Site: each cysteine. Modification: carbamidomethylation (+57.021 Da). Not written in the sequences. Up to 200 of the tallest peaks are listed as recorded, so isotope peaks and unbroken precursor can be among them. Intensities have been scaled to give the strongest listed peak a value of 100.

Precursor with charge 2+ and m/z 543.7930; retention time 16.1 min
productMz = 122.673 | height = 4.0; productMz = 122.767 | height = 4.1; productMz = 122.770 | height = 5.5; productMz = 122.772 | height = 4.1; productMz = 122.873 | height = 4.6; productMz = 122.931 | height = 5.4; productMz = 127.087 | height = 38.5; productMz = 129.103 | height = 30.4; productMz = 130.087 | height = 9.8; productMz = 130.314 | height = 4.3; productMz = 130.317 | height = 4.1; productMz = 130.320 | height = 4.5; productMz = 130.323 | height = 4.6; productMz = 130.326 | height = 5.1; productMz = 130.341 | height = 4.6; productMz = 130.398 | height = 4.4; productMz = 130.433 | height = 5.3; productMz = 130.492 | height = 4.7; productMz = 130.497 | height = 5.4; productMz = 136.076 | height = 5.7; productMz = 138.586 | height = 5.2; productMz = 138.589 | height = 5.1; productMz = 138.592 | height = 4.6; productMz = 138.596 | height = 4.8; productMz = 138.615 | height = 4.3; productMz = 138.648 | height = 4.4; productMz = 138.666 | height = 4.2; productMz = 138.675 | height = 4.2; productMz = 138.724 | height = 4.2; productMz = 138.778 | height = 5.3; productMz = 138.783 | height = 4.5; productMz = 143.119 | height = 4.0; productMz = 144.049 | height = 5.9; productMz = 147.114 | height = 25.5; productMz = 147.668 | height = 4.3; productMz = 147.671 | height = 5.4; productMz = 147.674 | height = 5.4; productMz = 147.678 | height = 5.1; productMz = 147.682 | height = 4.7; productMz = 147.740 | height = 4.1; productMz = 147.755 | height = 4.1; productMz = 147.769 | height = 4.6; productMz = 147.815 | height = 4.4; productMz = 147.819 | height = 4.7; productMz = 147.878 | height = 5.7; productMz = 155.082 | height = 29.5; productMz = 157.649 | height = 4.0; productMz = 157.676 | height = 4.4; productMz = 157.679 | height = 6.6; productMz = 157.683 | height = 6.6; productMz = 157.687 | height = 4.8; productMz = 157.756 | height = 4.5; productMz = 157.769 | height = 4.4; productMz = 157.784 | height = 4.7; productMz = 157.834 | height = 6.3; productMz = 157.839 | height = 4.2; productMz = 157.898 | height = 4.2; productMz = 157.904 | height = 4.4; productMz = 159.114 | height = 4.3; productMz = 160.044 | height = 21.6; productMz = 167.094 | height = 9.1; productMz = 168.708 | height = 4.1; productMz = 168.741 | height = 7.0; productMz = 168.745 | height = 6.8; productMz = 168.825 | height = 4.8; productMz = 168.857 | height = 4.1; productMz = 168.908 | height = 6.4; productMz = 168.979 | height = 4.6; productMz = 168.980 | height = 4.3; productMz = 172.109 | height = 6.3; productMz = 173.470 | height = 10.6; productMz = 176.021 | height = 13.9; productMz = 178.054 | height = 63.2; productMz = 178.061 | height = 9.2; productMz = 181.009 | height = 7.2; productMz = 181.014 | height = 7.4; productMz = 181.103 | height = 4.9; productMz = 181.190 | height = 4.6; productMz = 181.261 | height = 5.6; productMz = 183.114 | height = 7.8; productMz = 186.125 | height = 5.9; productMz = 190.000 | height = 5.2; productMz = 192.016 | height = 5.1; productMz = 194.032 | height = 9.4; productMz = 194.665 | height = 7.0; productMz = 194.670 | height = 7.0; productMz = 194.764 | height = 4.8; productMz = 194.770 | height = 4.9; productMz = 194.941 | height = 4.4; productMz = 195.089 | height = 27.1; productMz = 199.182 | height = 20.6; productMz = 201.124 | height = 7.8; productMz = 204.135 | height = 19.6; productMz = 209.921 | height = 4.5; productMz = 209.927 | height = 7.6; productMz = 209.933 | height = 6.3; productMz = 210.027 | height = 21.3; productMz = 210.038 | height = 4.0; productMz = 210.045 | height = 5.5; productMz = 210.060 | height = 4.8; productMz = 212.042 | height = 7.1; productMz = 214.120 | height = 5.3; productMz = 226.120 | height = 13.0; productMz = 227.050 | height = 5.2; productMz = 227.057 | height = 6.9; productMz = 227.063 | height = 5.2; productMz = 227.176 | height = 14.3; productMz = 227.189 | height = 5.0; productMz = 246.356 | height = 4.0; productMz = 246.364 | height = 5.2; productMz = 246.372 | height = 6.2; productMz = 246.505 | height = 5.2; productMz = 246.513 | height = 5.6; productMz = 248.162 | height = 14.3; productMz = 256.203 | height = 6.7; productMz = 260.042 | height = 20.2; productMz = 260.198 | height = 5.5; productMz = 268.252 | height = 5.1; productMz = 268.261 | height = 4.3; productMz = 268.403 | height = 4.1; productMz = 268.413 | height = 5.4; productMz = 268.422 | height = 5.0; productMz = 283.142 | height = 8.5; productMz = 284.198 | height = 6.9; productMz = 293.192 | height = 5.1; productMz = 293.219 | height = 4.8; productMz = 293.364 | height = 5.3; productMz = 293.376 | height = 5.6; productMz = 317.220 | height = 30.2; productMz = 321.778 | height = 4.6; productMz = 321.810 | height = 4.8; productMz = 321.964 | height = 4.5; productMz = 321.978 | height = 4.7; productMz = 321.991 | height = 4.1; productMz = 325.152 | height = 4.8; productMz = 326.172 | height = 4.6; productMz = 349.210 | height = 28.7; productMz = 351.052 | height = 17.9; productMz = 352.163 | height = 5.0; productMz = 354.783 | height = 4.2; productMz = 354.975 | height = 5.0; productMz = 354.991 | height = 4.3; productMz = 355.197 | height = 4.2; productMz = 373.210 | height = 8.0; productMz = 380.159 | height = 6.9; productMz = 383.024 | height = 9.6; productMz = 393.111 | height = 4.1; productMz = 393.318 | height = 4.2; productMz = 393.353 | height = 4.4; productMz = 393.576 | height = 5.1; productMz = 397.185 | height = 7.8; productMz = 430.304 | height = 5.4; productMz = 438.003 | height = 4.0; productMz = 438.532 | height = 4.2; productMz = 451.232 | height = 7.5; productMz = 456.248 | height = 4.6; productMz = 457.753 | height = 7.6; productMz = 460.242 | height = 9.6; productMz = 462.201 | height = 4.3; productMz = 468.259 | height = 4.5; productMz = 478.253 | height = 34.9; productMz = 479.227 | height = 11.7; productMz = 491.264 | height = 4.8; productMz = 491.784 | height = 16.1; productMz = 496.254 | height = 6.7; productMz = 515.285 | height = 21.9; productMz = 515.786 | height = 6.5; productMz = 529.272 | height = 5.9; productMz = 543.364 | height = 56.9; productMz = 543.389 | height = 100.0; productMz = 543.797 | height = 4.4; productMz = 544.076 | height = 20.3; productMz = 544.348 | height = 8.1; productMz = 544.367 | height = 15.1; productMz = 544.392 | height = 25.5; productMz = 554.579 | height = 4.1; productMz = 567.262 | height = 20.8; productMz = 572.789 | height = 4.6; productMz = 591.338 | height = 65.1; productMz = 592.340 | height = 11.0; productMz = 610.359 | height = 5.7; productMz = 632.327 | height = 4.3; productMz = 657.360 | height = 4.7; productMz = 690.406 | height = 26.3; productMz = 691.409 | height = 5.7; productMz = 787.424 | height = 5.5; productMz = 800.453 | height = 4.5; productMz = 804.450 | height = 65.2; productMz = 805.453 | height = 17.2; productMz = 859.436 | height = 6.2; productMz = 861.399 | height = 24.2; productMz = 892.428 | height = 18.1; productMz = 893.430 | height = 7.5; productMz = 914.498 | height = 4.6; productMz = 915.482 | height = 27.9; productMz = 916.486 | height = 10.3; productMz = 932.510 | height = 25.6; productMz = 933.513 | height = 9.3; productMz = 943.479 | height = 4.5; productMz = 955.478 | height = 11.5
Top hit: GPQNVIETTK
Probability correct: 0.99
Calculated monoisotopic mass: 1085.5717 Da; Error: -0.2 ppm; Share of listed intensity explained: 30%; Cleavages seen: 9 of 9; Source protein: YbbR-like protein (KsCSTR_11510, Q1PYF6); Organism: Kuenenia stuttgartiensis
Fragment matches:
y7: 804.450
y5: 591.338
a2: 127.087
y4: 478.253
y1-H2O: 129.103
b2: 155.082
y3: 349.210
y8-NH3: 915.482
y6: 690.406
y8: 932.510
y1: 147.114
y9^2: 515.285
y7+i: 805.453
y2: 248.162
b5-NH3: 479.227
y5+i: 592.340
y8-NH3+i: 916.486
y1-NH3: 130.087
y4-H2O: 460.242
y8+i: 933.513
b3: 283.142
b4: 397.185
y8-H2O^2: 457.753
b4-NH3: 380.159
b5: 496.254
y9^2+i: 515.786
y6+i: 691.409
y7-NH3: 787.424
int. NVIE: 456.248
y8-H2O: 914.498
a5: 468.259
prec^2: 543.797

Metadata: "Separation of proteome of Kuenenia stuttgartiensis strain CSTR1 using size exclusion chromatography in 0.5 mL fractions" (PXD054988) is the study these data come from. Organism of origin: Candidatus Kuenenia stuttgartensis. Sample conditions: run type: fraction series; strain: CSTR1; material: cell extract; extract: size exclusion fraction F4 (0.5 mL); fraction: F4. The peptides result from digestion with trypsin. Tandem mass spectra were obtained on Orbitrap Fusion by means of HCD fragmentation.